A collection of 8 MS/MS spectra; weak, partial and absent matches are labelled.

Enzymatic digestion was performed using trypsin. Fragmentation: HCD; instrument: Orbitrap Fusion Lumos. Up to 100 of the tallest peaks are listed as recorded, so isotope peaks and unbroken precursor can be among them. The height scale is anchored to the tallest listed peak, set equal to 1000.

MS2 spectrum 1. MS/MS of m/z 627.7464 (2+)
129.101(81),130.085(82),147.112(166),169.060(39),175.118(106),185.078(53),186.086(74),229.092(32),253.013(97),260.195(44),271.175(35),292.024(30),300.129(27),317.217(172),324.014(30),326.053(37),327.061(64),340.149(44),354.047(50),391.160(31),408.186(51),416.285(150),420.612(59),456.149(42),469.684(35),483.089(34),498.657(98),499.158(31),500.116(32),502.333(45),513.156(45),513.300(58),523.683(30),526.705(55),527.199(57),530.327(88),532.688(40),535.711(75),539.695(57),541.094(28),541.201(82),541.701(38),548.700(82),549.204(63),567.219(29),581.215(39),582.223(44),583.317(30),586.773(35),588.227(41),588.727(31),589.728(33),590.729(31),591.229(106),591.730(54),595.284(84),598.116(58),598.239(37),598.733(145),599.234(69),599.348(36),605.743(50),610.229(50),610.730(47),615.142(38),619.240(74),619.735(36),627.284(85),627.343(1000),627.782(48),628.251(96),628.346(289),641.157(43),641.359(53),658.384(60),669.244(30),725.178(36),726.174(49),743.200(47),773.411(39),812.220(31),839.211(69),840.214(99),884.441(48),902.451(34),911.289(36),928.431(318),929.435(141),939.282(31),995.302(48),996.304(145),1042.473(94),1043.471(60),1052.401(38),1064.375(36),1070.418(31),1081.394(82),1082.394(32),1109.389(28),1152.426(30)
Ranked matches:
- GQNEDQNVGIK, carrying an iron(III) ion in place of three protons (+52.911 Da) at an undetermined site (highly likely, 90%)
Annotated peaks: y1-H2O (129.101), y1-NH3 (130.085), y1 (147.112), b2-NH3 (169.060), b2 (186.086), y2 (260.195), b3 (300.129), y3 (317.217), y4 (416.285), y5-NH3 (513.300), y5 (530.327), y6-NH3 (641.359), y6 (658.384), y7 (773.411), b7 (839.211), b9 (995.302)

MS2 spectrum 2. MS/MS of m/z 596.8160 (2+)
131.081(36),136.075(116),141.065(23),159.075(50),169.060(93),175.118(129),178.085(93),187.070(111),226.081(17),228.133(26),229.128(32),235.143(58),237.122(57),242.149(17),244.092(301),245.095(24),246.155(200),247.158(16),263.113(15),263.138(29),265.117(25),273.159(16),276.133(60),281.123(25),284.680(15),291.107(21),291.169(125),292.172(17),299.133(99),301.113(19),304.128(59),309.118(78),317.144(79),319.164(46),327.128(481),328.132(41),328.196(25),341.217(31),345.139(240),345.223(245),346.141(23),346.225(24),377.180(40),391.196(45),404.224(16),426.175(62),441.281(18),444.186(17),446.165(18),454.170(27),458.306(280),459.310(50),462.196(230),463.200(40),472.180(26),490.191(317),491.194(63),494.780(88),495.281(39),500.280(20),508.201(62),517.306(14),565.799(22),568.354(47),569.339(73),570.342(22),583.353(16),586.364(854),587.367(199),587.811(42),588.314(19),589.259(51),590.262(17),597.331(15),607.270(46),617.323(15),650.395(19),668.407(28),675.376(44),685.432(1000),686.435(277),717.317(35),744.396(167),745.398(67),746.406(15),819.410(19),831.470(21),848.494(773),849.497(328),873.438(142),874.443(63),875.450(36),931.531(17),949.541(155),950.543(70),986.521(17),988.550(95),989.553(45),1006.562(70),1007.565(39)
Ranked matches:
- (fo)-SAGTYVQIVAR (highly likely, 90%)
Modified residues: formylation on the N-terminus | Mass error: -6.1 ppm | Intensity explained: 80%
Annotated peaks: imm. Y (136.075), a2 (159.075), b2-H2O (169.060), y1 (175.118), b2 (187.070), b3-H2O (226.081), int VQ (228.133), y2-NH3 (229.128), int YV-CO (235.143), int TY-CO (237.122), int QI (242.149), b3 (244.092), b3 isotope (245.095), y2 (246.155), y2 isotope (247.158), int YV (263.138), int TY (265.117), a4 (317.144), b4-H2O (327.128), b4-H2O isotope (328.132), y3-NH3 (328.196), int VQI (341.217), b4 (345.139), y3 (345.223), b4 isotope (346.141), y3 isotope (346.225), int YVQ (391.196), y4-NH3 (441.281), y4 (458.306), y4 isotope (459.310), b5-H2O (490.191), b5-H2O isotope (491.194), y9-H2O++ (494.780), y9-H2O++ isotope (495.281), b5 (508.201), y5-NH3 (569.339), y5-NH3 isotope (570.342), y5 (586.364), y5 isotope (587.367), p-H2O++ (587.811), p-H2O++ isotope (588.314), b6-H2O (589.259), b6-H2O isotope (590.262), b6 (607.270), y6-NH3 (668.407), y6 (685.432), y6 isotope (686.435), b7-H2O (717.317), y7-NH3 (831.470), y7 (848.494), y7 isotope (849.497), y8-H2O (931.531), y8 (949.541), y8 isotope (950.543), y9-H2O (988.550), y9-H2O isotope (989.553), y9 (1006.562), y9 isotope (1007.565)

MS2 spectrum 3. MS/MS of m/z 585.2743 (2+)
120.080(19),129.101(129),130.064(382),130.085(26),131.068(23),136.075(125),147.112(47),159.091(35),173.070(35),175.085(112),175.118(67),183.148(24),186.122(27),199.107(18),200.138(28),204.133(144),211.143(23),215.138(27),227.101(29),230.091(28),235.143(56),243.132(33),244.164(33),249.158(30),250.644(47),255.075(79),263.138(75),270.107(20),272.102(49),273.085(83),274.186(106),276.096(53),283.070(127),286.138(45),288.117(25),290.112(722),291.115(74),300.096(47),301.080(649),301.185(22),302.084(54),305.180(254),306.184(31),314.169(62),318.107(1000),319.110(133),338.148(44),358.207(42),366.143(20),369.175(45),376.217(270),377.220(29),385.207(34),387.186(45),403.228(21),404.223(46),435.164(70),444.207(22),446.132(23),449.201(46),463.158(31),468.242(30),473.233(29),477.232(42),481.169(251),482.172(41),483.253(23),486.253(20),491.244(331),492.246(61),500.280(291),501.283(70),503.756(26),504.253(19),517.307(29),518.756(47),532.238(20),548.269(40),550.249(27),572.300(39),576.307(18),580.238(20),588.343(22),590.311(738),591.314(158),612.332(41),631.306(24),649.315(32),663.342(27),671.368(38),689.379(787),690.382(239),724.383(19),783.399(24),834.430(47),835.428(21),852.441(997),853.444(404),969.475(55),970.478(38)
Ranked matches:
- DW(ox)YVVDATGK (more likely than not, 75%)
Annotated peaks: y1-H2O (129.101), y1-NH3 (130.085), imm. Y (136.075), y1 (147.112), imm. W (159.091), y2-H2O (186.122), y2 (204.133), int YV-CO (235.143), int YV (263.138), int DAT-H2O (270.107), int VDA (286.138), int DAT (288.117), a2 (290.112), a2 isotope (291.115), b2-H2O (300.096), y3 (305.180), y3 isotope (306.184), int VVD (314.169), b2 (318.107), b2 isotope (319.110), int W(ox)Y-CO (338.148), y4-H2O (358.207), int W(ox)Y (366.143), y4 (376.217), y4 isotope (377.220), int VVDA (385.207), int VDAT (387.186), b3-H2O (463.158), y5-H2O (473.233), int YVVD (477.232), b3 (481.169), b3 isotope (482.172), y5 (491.244), y5 isotope (492.246), y9-H2O++ (518.756), y6-H2O (572.300), b4 (580.238), y6 (590.311), y6 isotope (591.314), y7-H2O (671.368), y7 (689.379), y7 isotope (690.382), y8-H2O (834.430), y8-H2O isotope (835.428), y8 (852.441), y8 isotope (853.444)

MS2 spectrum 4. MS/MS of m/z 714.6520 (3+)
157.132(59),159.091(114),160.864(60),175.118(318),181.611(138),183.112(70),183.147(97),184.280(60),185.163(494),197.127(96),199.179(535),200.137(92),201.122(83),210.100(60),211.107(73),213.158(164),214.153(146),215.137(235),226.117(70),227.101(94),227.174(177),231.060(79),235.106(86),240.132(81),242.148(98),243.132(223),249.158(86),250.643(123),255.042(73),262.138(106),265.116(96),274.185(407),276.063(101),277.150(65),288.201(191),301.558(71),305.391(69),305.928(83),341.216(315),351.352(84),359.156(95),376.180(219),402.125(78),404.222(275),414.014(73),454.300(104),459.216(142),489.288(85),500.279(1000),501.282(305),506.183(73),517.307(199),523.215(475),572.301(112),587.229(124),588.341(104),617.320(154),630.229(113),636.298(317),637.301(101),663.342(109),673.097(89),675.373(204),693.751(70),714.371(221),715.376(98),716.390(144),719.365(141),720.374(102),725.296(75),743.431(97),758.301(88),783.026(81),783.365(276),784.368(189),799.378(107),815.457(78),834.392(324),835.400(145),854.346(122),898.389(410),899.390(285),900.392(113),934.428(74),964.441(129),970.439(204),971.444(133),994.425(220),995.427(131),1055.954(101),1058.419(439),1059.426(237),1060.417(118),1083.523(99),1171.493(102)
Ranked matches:
- VIQLDDDGNLC(cam)DFLM(ox)NDK picked at isotope +1 (almost certain, 99%)
Modified residues: carbamidomethylation on C11 and oxidation on M15 | Intensity explained: 41%
Annotated peaks: a2 (185.163), b2 (213.158), y2 (262.138), b3 (341.216), y3-NH3 (359.156), y3 (376.180), int DDGN (402.125), b4 (454.300), y4-CH4SO (459.216), y4-NH3 (506.183), y4 (523.215), y5-CH4SO (572.301), y5 (636.298), y5 isotope (637.301), y6-CH4SO (719.365), y6-CH4SO isotope (720.374), y6 (783.365), y6 isotope (784.368), b7 (799.378), y7-CH4SO (834.392), y7-CH4SO isotope (835.400), y7 (898.389), y7 isotope (899.390), y7 2nd isotope (900.392), b9 (970.439), b9 isotope (971.444), y8-CH4SO (994.425), y8-CH4SO isotope (995.427), y8 (1058.419), y8 isotope (1059.426), b10 (1083.523)

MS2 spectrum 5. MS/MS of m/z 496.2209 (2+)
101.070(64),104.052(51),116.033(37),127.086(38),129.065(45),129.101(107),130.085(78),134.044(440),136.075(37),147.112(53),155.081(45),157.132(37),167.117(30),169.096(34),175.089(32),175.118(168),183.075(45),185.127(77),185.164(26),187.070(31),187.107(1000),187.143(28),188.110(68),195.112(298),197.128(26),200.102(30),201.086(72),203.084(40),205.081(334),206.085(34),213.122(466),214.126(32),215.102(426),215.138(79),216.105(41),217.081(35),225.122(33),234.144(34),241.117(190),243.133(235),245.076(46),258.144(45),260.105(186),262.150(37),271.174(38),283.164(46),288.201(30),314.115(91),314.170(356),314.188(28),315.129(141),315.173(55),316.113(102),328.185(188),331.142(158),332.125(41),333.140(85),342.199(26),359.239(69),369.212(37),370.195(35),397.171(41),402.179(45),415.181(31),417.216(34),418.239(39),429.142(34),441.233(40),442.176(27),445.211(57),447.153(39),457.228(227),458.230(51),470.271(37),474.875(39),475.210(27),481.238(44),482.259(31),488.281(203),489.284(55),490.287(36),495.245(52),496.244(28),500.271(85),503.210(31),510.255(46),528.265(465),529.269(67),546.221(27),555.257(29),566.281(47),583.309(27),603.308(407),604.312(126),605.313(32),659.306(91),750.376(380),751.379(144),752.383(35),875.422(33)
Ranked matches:
- DVLEAMQAD (almost certain, 99%)
Modified residues: none | Mass error: -5.6 ppm | Intensity explained: 49% | Termini: one end was not made by the enzyme
Annotated peaks: imm. Q (101.070), imm. M (104.052), y1-H2O (116.033), y1 (134.044), y2-H2O (187.070), a2 (187.107), a2 isotope (188.110), y2 (205.081), y2 isotope (206.085), b2 (215.102), b2 isotope (216.105), int EAM-H2O (314.115), int LEA (314.170), y3-H2O (315.129), int LEA isotope (315.173), y3-NH3 (316.113), b3 (328.185), int AMQ (331.142), int EAM (332.125), y3 (333.140), int VLE (342.199), int AMQA (402.179), int LEAM (445.211), y4-NH3 (447.153), b4 (457.228), b4 isotope (458.230), a5 (500.271), b5-H2O (510.255), b5 (528.265), b5 isotope (529.269), b6 (659.306)

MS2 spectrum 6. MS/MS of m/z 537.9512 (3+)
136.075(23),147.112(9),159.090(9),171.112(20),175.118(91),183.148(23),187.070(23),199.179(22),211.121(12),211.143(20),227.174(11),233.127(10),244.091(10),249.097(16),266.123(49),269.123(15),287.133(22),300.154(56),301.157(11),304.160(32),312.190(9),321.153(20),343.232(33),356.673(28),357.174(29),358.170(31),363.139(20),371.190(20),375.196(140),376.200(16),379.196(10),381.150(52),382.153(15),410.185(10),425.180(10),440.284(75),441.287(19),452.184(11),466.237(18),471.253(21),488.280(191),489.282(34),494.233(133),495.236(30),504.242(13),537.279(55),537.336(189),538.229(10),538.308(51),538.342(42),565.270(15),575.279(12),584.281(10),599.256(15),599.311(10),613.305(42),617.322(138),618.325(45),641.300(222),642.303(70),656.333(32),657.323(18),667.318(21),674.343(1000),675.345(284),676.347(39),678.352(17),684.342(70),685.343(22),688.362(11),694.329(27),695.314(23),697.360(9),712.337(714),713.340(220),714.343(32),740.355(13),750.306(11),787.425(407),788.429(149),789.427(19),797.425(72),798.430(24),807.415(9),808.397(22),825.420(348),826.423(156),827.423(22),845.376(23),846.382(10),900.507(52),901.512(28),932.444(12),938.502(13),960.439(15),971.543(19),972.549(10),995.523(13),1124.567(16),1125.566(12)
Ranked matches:
- HQDLFAILGQ(deam)LAER (almost certain, 99%)
Modified residues: deamidation on Q10 | Mass error: -6.1 ppm | Intensity explained: 87%
Annotated peaks: int LG (171.112), y1 (175.118), int GQ(deam) (187.070), int IL-CO (199.179), int IL (227.174), int QD (244.091), b2-NH3 (249.097), b2 (266.123), y2-NH3 (287.133), int LGQ(deam) (300.154), int LGQ(deam) isotope (301.157), y2 (304.160), b5++ (321.153), b6++ (356.673), int QDL (357.174), y3-NH3 (358.170), b3-H2O (363.139), int GQ(deam)LA (371.190), y3 (375.196), y3 isotope (376.200), b3 (381.150), b3 isotope (382.153), a4 (466.237), y4-NH3 (471.253), y4 (488.280), y4 isotope (489.282), b4 (494.233), b4 isotope (495.236), int QDLF (504.242), y5-H2O (599.311), a5 (613.305), y5 (617.322), y5 isotope (618.325), b5 (641.300), b5 isotope (642.303), y6-H2O (656.333), y6-NH3 (657.323), y6 (674.343), y6 isotope (675.345), y6 2nd isotope (676.347), a6 (684.342), a6 isotope (685.343), b6-H2O (694.329), b6-NH3 (695.314), b6 (712.337), b6 isotope (713.340), b6 2nd isotope (714.343), y7 (787.425), y7 isotope (788.429), y7 2nd isotope (789.427), a7 (797.425), a7 isotope (798.430), b7-H2O (807.415), b7-NH3 (808.397), b7 (825.420), b7 isotope (826.423), b7 2nd isotope (827.423), y8 (900.507), y8 isotope (901.512), b8 (938.502), y9 (971.543), y9 isotope (972.549), b9 (995.523), b10 (1124.567), b10 isotope (1125.566)

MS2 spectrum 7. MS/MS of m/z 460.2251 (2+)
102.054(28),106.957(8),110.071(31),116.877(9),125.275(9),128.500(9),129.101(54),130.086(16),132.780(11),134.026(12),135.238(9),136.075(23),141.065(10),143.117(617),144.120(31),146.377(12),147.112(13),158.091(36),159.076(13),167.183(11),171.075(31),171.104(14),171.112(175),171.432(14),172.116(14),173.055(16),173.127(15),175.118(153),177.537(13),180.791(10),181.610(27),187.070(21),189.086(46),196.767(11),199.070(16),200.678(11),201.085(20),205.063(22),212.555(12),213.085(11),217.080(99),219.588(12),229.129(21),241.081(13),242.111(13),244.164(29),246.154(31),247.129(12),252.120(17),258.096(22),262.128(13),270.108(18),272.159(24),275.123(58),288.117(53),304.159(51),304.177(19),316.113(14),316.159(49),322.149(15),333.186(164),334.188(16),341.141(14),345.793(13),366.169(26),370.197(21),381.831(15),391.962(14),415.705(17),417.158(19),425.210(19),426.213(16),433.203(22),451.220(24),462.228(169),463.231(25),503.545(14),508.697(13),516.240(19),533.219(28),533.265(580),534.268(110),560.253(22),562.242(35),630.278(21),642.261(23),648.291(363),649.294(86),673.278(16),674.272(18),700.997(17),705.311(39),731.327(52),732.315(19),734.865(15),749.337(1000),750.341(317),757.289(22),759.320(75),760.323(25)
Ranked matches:
- AVTDAESAR (almost certain, 99%)
Modified residues: none | Mass error: -5.5 ppm | Intensity explained: 79% | Termini: one end was not made by the enzyme
Annotated peaks: imm. E (102.054), int SA-H2O (141.065), a2 (143.117), a2 isotope (144.120), y1-NH3 (158.091), int SA (159.076), b2 (171.112), b2 isotope (172.116), y1 (175.118), int DA (187.070), int TD-CO (189.086), int TD-H2O (199.070), int AE (201.085), int TD (217.080), y2-NH3 (229.129), a3 (244.164), y2 (246.154), int TDA-H2O (270.108), b3 (272.159), int TDA (288.117), int DAE (316.113), y3-NH3 (316.159), y3 (333.186), y3 isotope (334.188), y7-H2O++ (366.169), y8-H2O++ (415.705), int TDAE (417.158), p-H2O++ (451.220), y4 (462.228), y4 isotope (463.231), y5-NH3 (516.240), y5 (533.265), y5 isotope (534.268), y6-H2O (630.278), y6 (648.291), y6 isotope (649.294), y7-H2O (731.327), y7-NH3 (732.315), y7 (749.337), y7 isotope (750.341)

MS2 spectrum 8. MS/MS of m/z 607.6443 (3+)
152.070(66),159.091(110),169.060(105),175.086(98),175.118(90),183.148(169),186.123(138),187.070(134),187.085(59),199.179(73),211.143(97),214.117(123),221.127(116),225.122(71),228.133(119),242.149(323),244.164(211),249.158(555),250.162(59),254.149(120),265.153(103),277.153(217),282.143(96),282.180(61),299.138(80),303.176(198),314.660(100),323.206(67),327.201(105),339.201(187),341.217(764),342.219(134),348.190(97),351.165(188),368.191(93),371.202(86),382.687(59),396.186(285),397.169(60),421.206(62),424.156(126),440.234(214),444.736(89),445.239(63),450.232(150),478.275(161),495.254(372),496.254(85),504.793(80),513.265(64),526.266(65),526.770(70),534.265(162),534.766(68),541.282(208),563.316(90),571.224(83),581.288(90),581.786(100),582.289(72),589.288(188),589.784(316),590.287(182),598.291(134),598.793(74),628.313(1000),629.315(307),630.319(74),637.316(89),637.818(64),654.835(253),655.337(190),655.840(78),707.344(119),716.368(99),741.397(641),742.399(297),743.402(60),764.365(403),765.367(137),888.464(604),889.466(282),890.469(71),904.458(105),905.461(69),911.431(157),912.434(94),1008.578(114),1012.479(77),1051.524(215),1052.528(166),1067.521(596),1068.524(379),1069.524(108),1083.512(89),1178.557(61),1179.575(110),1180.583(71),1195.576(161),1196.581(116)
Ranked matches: no peptide assigned